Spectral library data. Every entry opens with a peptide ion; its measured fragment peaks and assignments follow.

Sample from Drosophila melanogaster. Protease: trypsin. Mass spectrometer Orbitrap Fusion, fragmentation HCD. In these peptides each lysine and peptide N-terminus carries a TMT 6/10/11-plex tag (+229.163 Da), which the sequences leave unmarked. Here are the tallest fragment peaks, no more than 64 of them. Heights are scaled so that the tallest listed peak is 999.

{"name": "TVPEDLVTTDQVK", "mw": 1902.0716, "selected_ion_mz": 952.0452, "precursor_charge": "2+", "ms2": [[120.081,29],[136.076,36],[173.149,63],[175.156,41],[176.159,85],[186.153,40],[188.159,58],[199.108,25,"int PE-CO"],[227.102,34,"int PE"],[230.170,719,"cleaved tag"],[248.180,54],[287.191,126],[303.222,234,"a1"],[313.207,86],[330.233,43],[331.217,999,"b1"],[342.129,202,"int PED"],[358.264,58,"y1-H2O"],[376.275,538,"y1"],[384.280,33],[386.259,92],[402.291,361,"a2"],[412.275,124,"b2-H2O"],[427.218,62],[430.286,772,"b2"],[455.213,143,"int PEDL"],[475.343,182,"y2"],[487.271,29],[526.286,53],[554.281,95,"int PEDLV"],[558.308,34],[585.392,42,"y3-H2O"],[586.375,129,"y3-NH3"],[603.402,460,"y3"],[628.385,41,"a4"],[637.319,24],[656.381,62,"b4"],[659.354,38],[718.429,121,"y4"],[771.408,469,"b5"],[819.476,144,"y5"],[845.417,27],[871.401,26],[884.492,167,"b6"],[920.524,232,"y6"],[944.039,30],[960.447,56],[983.560,122,"b7"],[1019.592,99,"y7"],[1084.605,26,"b8"],[1085.608,34,"b8 13C"],[1089.490,43],[1132.675,123,"y8"],[1247.700,40,"y9"],[1248.707,43,"y9 13C"],[1300.680,58,"b10"],[1301.685,85,"b10 13C"],[1428.737,28,"b11"],[1429.745,38,"b11 13C"],[1456.790,28],[1473.797,194,"y11"],[1474.800,260,"y11 13C"],[1745.952,48],[1746.951,62]]}
Chance of being right: 99%

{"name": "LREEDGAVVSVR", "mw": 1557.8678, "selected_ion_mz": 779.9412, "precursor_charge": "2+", "ms2": [[158.092,80,"y1-NH3"],[159.113,72,"int VS-CO"],[175.119,449,"y1"],[176.160,34],[187.108,73,"int VS"],[230.170,246,"cleaved tag"],[257.161,71,"y2-NH3"],[274.187,52,"y2"],[315.259,51,"a1"],[343.254,71,"b1"],[344.192,86,"y3-NH3"],[361.219,55,"y3"],[436.737,73],[443.261,41,"y4-NH3"],[457.333,93],[479.269,48],[486.769,62],[499.355,72,"b2"],[500.766,121,"b7++"],[536.303,116],[550.300,220,"b8++"],[599.835,130,"b9++"],[628.398,35,"b3"],[634.345,147,"b10-H2O++"],[643.351,122,"b10++"],[687.414,743,"y7"],[701.377,60],[716.396,52],[729.445,38,"a4"],[749.924,138],[757.440,79,"b4"],[758.930,119],[762.423,56],[762.920,72],[770.935,165,"prec-H2O++"],[771.428,999,"prec-NH3++"],[774.467,51],[800.482,71],[802.441,91,"y8"],[855.441,156,"b5-NH3"],[872.467,595,"b5"],[912.460,48,"b6-NH3"],[931.484,77,"y9"],[972.531,53,"a7"],[983.499,151,"b7-NH3"],[1000.526,118,"b7"],[1042.516,40,"y10-H2O"],[1060.526,113,"y10"],[1071.598,128,"a8"],[1082.567,98,"b8-NH3"],[1099.594,136,"b8"],[1170.667,76,"a9"],[1181.637,35,"b9-NH3"],[1198.664,55,"b9"],[1257.699,40,"a10"],[1267.684,40,"b10-H2O"],[1268.680,40,"b10-H2O 13C"],[1285.694,64,"b10"],[1341.715,35],[1356.767,122],[1383.723,40],[1384.719,85],[1386.729,63],[1402.781,36]]}
Chance of being right: 99%

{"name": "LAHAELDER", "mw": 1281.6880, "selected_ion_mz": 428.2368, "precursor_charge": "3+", "ms2": [[154.061,20],[155.082,12],[158.093,56,"y1-NH3"],[172.072,15],[173.092,44,"int AE-CO"],[175.119,232,"y1"],[181.109,27,"int AH-CO"],[197.129,28],[201.087,58,"int AE"],[209.104,38,"int AH"],[215.139,25],[217.082,32,"int DE-CO"],[225.124,22],[226.119,18],[227.103,25],[229.119,21,"int LD"],[230.171,202,"cleaved tag"],[244.129,11],[245.077,44,"int DE"],[251.114,10],[252.098,22],[254.184,28],[262.182,222],[269.125,56],[276.179,280,"b3++"],[286.151,39,"y2-H2O"],[287.135,65,"y2-NH3"],[297.700,14],[304.162,602,"y2"],[311.698,45,"b4++"],[315.260,172,"a1"],[340.151,22,"int ELD-H2O"],[342.271,38],[343.255,541,"b1"],[358.161,11,"int ELD"],[362.222,14],[370.302,16],[376.219,38,"b5++"],[384.152,23],[386.297,181,"a2"],[402.163,37,"y3-NH3"],[413.289,17],[414.292,999,"b2"],[419.189,54,"y3"],[515.247,13,"y4-NH3"],[523.357,55,"a3"],[532.274,72,"y4"],[551.352,98,"b3"],[622.389,15,"b4"],[643.307,31,"y5-H2O"],[661.317,77,"y5"],[732.355,103,"y6"]]}
Chance of being right: 99%

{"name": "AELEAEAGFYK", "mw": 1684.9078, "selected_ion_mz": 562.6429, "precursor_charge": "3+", "ms2": [[120.081,476,"imm. F"],[136.076,154,"imm. Y"],[155.082,24],[173.092,37,"int EA-CO"],[176.160,11],[177.102,120,"int GF-CO"],[183.077,43,"int EA-H2O"],[184.061,18],[201.087,137,"int EA"],[205.097,16,"int GF"],[212.103,10],[230.170,210,"cleaved tag"],[248.181,12],[270.173,20,"y2++"],[273.212,29,"a1"],[276.134,13,"int AGF"],[283.144,53],[301.207,69,"b1"],[312.119,10],[331.254,13],[336.692,37],[358.229,12],[359.249,13,"y1-NH3"],[372.211,33],[375.272,15],[376.276,696,"y1"],[402.255,50,"a2"],[430.250,327,"b2"],[436.732,16],[515.339,67,"a3"],[525.324,15,"b3-H2O"],[538.337,23],[539.339,996,"y2"],[543.334,372,"b3"],[644.382,124,"a4"],[654.367,21,"b4-H2O"],[671.373,23],[672.377,999,"b4"],[686.408,187,"y3"],[697.408,18],[715.420,70,"a5"],[725.403,38,"b5-H2O"],[742.413,14],[743.417,999,"b5"],[814.467,120,"y5"],[844.462,97,"a6"],[854.447,34,"b6-H2O"],[872.458,433,"b6"],[915.500,11,"a7"],[925.495,14],[943.495,107,"b7"],[982.506,15,"b8-H2O"],[1000.516,200,"b8"]]}
Chance of being right: 99%